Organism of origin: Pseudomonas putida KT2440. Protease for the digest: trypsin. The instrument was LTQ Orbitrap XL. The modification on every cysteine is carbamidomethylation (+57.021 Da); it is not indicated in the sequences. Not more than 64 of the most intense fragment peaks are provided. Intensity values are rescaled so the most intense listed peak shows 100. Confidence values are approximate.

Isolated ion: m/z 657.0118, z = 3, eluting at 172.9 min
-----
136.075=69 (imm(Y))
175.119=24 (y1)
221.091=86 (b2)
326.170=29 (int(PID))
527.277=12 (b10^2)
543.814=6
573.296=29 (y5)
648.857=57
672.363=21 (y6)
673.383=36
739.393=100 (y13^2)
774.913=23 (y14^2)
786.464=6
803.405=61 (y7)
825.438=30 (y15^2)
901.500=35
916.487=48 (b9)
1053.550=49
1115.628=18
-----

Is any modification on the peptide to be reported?
No, nothing to report.

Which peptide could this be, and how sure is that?
1) YGVTAPIDVHLMVSPVDR: almost certain, 99%

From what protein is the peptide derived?
Ribulose-phosphate 3-epimerase (rpe, Q88QS3), residues 59 to 76.

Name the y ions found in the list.
y1, y5, y6, y7, y13, y14 and y15.

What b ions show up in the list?
b2, b9 and b10.